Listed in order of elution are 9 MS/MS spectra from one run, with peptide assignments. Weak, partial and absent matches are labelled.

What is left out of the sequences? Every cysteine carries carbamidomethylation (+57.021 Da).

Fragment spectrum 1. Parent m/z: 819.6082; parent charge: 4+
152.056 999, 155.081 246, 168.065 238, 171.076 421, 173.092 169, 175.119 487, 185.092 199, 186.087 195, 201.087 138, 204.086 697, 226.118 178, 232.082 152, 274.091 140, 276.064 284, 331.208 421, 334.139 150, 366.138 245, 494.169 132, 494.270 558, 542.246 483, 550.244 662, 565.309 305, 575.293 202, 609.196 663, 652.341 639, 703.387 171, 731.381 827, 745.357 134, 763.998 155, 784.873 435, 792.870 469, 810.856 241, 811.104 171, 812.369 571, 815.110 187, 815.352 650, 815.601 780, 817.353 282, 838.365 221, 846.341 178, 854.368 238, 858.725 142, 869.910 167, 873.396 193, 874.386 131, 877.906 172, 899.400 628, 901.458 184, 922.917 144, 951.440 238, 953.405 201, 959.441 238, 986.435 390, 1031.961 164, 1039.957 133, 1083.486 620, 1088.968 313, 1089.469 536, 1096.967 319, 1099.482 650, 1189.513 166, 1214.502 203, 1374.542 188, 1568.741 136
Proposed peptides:
* GPP(+15.99)GHLGVP(+15.99)GPQGP(+15.99)SGQP(+15.99)GYCDP(+15.99)SSCSAYGVR | less likely, 30%
* GPP(+15.99)GHLGVP(+15.99)GP(+15.99)QGPSGQP(+15.99)GYCDP(+15.99)SSCSAYGVR | less likely, 30%
* GPP(+15.99)GHLGVP(+15.99)GP(+15.99)QGP(+15.99)SGQPGYCDP(+15.99)SSCSAYGVR | less likely, 5%
The fragments leave the site open.
What each peak is, assuming the first: y1 = 175.119 | y3 = 331.208 | y4 = 494.270 | y5 = 565.309 | y6 = 652.341 | y7 = 812.369 | y8 = 899.400 | y9 = 986.435 | y10 = 1099.482 | y10^2+ = 550.244 | y11 = 1214.502 | y12 = 1374.542 | b2 = 155.081 | b6 = 575.293 | b8 = 731.381 | b10 = 901.458 | b17 = 1568.741 | b17^2+ = 784.873 | b19^2+ = 869.910 | b20^2+ = 951.440 | b22^2+ = 1088.968 | a8 = 703.387 | parent-H2O^4+ = 815.110 | parent-NH3^4+ = 815.352 | int(P(+15.99)G) = 171.076 | int(P(+15.99)S-CO) = 173.092 | int(QG) = 186.087 | int(P(+15.99)S) = 201.087 | int(PQ) = 226.118 | int(CD) = 276.064 | int(P(+15.99)GY) = 334.139 | int(P(+15.99)GYC) = 494.169 | int(P(+15.99)GYCD) = 609.196 | parent-NH3^4+ iso1 = 815.601 | b22^2+ iso1 = 1089.469

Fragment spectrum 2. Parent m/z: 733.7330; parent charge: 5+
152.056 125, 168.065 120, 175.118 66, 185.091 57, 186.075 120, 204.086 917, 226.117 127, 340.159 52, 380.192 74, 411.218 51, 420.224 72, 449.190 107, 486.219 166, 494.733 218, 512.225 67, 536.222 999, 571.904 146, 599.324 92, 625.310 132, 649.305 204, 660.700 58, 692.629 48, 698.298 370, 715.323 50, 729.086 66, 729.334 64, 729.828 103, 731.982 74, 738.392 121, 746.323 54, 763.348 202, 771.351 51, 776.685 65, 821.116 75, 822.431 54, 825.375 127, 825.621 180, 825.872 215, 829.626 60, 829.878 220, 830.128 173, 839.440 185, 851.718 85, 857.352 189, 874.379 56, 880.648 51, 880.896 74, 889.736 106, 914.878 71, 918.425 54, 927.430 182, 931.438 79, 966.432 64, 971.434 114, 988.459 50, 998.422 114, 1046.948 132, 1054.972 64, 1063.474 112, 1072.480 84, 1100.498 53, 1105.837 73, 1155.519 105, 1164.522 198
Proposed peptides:
* EFADDRHTCILITPPANPCEDGSHTCAPAGQAR | highly likely, 85%
What each peak is: y1 = 175.118 | y6 = 599.324 | y9 = 931.438 | y11 = 1155.519 | y16^2+ = 857.352 | y16^3+ = 571.904 | y19^2+ = 998.422 | y20^2+ = 1046.948 | y20^3+ = 698.298 | y21^3+ = 731.982

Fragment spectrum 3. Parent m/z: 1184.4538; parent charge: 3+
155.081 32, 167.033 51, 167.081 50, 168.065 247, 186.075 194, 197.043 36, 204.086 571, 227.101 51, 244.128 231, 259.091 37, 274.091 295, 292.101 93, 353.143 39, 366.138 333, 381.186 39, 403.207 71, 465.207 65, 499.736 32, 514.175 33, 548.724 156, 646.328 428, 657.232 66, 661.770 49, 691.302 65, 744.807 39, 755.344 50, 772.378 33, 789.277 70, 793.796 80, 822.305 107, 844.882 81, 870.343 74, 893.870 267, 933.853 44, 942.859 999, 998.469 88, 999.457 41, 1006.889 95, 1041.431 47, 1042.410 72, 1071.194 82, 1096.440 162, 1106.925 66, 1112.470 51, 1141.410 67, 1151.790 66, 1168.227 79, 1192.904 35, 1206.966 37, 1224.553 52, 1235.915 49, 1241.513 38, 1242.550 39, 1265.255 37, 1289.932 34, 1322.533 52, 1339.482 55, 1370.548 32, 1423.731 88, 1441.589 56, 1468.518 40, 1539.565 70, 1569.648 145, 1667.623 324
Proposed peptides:
* LEEGVAS(+79.97)DEEAEEAQPGSGPS(+79.97)PEPEGS(+79.97)PPAHPQ | more likely than not, 65%
What each peak is: y2 = 244.128 | y3 = 381.186 | y6 = 646.328 | y8 = 870.343 | y10 = 1096.440 | y10^2+ = 548.724 | y12 = 1322.533 | y12^2+ = 661.770 | y14^2+ = 793.796 | y15^2+ = 822.305 | y18^2+ = 942.859 | y19^2+ = 1006.889 | y20^2+ = 1042.410 | y21^2+ = 1106.925 | y23^2+ = 1206.966 | b12 = 1339.482 | b13 = 1468.518 | b14 = 1539.565 | b15 = 1667.623 | y2-NH3 = 227.101 | y10-H3PO4 = 998.469 | y10-H3PO4^2+ = 499.736 | y12-H3PO4 = 1224.553 | y14-H3PO4^2+ = 744.807 | y18-H3PO4^2+ = 893.870 | y18-H2O^2+ = 933.853 | b10-H3PO4 = 1041.431 | b11-H3PO4 = 1112.470 | b12-H3PO4 = 1241.513 | b13-H3PO4 = 1370.548 | b14-H3PO4 = 1441.589 | b15-H3PO4 = 1569.648 | parent-H3PO4^3+ = 1151.790 | int(PG) = 155.081 | int(EE) = 259.091 | int(PPAH) = 403.207

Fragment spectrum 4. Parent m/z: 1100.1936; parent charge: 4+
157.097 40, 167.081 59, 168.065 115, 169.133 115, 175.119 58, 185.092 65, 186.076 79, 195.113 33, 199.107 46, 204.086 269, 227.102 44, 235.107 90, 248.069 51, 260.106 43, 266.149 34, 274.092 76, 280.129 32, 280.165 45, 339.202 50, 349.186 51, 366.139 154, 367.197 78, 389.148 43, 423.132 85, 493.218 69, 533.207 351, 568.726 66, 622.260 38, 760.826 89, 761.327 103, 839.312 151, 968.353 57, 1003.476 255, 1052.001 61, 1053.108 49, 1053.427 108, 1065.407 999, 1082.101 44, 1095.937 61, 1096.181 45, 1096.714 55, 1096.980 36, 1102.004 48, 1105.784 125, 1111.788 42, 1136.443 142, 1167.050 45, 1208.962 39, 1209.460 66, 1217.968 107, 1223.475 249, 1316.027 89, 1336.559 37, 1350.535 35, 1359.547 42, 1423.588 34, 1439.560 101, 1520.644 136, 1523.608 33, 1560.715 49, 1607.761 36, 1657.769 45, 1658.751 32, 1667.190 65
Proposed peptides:
* DFCPLQCPAHSHYELCGDSCPVSCPSLSAPEGCESACR | highly likely, 90%
What each peak is: y1 = 175.119 | y4 = 493.218 | y5 = 622.260 | y7 = 839.312 | y8 = 968.353 | y9 = 1065.407 | y9^2+ = 533.207 | y10 = 1136.443 | y10^2+ = 568.726 | y11 = 1223.475 | y12 = 1336.559 | y13 = 1423.588 | y14 = 1520.644 | y14^2+ = 760.826 | b3 = 423.132 | b6 = 761.327 | b20^2+ = 1217.968 | b22^2+ = 1316.027 | b23^2+ = 1359.547 | b24^2+ = 1439.560 | b29^2+ = 1667.190 | b29^3+ = 1111.788 | y19-H2O^2+ = 1053.427 | b20-H2O^2+ = 1208.962 | b23-H2O^2+ = 1350.535 | a2 = 235.107 | parent-NH3^4+ = 1095.937 | int(PS-CO) = 157.097 | int(PS-H2O) = 167.081 | int(PS) = 185.092 | int(PE-CO) = 199.107 | int(PE) = 227.102 | int(SC) = 248.069 | int(PLQ) = 339.202 | parent-NH3^4+ iso1 = 1096.181 | b20-H2O^2+ iso1 = 1209.460

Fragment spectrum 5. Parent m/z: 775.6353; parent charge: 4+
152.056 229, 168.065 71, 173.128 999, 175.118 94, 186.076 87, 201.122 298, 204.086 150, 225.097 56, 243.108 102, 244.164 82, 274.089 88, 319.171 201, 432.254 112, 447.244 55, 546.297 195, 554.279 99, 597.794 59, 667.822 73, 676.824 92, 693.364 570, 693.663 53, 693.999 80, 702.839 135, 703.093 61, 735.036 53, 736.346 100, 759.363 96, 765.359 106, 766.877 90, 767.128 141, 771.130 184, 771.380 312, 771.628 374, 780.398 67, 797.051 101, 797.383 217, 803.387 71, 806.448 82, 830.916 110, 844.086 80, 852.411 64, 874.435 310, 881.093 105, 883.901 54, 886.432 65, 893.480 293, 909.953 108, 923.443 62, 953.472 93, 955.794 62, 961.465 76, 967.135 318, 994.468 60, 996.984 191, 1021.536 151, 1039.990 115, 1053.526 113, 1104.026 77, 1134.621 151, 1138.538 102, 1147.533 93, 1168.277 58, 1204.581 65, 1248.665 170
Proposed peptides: not identified

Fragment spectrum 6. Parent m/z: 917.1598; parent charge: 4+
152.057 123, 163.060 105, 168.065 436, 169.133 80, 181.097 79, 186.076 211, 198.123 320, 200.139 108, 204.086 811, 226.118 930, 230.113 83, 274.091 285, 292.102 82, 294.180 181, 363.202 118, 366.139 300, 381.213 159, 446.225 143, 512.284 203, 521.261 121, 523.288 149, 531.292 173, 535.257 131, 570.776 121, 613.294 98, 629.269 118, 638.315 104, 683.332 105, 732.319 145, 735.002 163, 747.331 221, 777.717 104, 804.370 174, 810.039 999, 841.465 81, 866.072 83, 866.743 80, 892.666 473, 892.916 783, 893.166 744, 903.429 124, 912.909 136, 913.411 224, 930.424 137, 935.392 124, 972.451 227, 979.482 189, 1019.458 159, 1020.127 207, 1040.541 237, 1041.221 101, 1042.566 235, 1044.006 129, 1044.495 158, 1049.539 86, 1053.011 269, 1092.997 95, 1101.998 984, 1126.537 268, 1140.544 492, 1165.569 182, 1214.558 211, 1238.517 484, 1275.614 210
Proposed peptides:
* AKTQT(+79.97)PPVS(+79.97)PAPQPTEERLPSS(+79.97)PVYEDAASFK | about even, 55%
* AKTQT(+79.97)PPVS(+79.97)PAPQPTEERLPS(+79.97)SPVYEDAASFK | less likely, 20%
* AKT(+79.97)QTPPVS(+79.97)PAPQPTEERLPSS(+79.97)PVYEDAASFK | less likely, 5%
The fragments leave the site open.
What each peak is, assuming the first: y2 = 294.180 | y3 = 381.213 | y5 = 523.288 | y6 = 638.315 | y8 = 930.424 | y10 = 1126.537 | y19^2+ = 1101.998 | y19^3+ = 735.002 | y21^2+ = 1214.558 | y21^3+ = 810.039 | y23^3+ = 866.072 | y27^3+ = 1019.458 | b2 = 200.139 | b7 = 804.370 | b8 = 903.429 | b11 = 1238.517 | b13^2+ = 732.319 | y3-H2O = 363.202 | y19-H3PO4^2+ = 1053.011 | y19-H2O^2+ = 1092.997 | y21-H3PO4^2+ = 1165.569 | b5-H3PO4 = 512.284 | b9-H3PO4 = 972.451 | b10-H3PO4^2+ = 535.257 | b11-H3PO4 = 1140.544 | b11-H3PO4^2+ = 570.776 | b13-H3PO4^2+ = 683.332 | parent-H3PO4^4+ = 892.666 | parent-NH3^4+ = 912.909 | int(PQ-CO) = 198.123 | int(PQ) = 226.118 | int(TQ) = 230.113 | int(PTEER) = 613.294 | int(PPVS(+79.97)PA) = 629.269 | parent-H3PO4^4+ iso1 = 892.916 | parent-H3PO4^4+ iso2 = 893.166

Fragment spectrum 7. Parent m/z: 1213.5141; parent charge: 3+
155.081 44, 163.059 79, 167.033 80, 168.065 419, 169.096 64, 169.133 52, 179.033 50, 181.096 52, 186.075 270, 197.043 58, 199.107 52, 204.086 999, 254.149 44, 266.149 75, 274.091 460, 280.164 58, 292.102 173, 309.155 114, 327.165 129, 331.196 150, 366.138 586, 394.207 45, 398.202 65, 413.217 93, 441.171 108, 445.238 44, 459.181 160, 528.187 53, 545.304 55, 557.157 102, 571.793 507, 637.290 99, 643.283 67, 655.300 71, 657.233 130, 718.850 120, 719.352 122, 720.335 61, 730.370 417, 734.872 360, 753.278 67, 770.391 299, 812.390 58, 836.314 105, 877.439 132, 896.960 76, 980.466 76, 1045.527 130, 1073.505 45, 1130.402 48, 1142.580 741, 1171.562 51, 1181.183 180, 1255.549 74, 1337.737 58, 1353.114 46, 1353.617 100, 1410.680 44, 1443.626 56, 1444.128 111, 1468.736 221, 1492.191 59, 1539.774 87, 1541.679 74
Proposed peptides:
* S(+79.97)SSSQPVT(+79.97)PVS(+79.97)PVWS(+79.97)PGVAPTQPPAFPTSNPSK | less likely, 35%
* SSSS(+79.97)QPVT(+79.97)PVS(+79.97)PVWS(+79.97)PGVAPTQPPAFPTSNPSK | less likely, 20%
* SS(+79.97)SSQPVT(+79.97)PVS(+79.97)PVWS(+79.97)PGVAPTQPPAFPTSNPSK | less likely, 20%
* SSS(+79.97)SQPVT(+79.97)PVS(+79.97)PVWS(+79.97)PGVAPTQPPAFPTSNPSK | less likely, 20%
The fragments leave the site open.
What each peak is, assuming the first: y3 = 331.196 | y4 = 445.238 | y7 = 730.370 | y8 = 877.439 | y10 = 1045.527 | y11 = 1142.580 | y11^2+ = 571.793 | y14 = 1468.736 | y14^2+ = 734.872 | y15 = 1539.774 | y15^2+ = 770.391 | y18^2+ = 896.960 | y19^2+ = 980.466 | y20^2+ = 1073.505 | y22^2+ = 1171.562 | y25^2+ = 1353.114 | y26^2+ = 1443.626 | y28^2+ = 1541.679 | b5 = 557.157 | b7 = 753.278 | b10 = 1130.402 | b5-H3PO4 = 459.181 | b7-H3PO4 = 655.300 | b8-H3PO4 = 836.314 | int(PG) = 155.081 | int(AP) = 169.096 | int(PT-H2O) = 181.096 | int(PT) = 199.107 | int(PGV) = 254.149 | int(PPA) = 266.149 | int(PTQ-H2O) = 309.155 | int(PTQ) = 327.165 | int(QPPA) = 394.207 | int(APTQ) = 398.202 | int(PPAF) = 413.217 | y25^2+ iso1 = 1353.617 | y26^2+ iso1 = 1444.128

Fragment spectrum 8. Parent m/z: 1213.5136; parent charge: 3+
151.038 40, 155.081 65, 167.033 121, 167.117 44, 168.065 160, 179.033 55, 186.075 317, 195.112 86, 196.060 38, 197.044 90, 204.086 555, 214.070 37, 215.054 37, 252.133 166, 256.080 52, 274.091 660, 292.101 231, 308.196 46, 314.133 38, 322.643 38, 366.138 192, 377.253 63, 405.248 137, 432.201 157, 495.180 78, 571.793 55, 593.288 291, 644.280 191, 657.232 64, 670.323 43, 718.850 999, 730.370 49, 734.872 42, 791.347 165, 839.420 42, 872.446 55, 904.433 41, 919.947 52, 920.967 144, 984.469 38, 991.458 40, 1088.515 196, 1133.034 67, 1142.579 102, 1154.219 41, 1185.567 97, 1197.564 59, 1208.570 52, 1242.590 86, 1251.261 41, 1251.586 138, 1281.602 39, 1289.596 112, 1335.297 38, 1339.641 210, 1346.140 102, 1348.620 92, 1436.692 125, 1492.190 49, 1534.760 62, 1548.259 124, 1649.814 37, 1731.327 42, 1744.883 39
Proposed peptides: no reliable match

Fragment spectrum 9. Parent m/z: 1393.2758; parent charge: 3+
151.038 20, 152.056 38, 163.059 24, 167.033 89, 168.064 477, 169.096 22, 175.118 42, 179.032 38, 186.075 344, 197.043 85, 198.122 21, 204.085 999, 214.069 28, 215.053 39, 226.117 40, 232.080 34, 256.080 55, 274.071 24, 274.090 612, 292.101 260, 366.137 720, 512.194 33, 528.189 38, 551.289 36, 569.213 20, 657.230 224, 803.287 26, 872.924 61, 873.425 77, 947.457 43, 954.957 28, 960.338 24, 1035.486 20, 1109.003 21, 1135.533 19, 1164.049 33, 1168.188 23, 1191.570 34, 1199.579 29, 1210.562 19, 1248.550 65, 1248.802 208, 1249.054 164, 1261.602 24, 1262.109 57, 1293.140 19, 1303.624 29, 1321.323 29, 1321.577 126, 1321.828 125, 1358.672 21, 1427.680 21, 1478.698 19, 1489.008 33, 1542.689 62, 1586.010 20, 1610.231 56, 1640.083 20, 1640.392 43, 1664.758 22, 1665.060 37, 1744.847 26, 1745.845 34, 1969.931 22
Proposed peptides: no confident match

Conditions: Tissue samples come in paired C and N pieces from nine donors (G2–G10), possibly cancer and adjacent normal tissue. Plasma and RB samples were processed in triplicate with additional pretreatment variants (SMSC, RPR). The digesting enzyme was trypsin. Fragmented using HCD.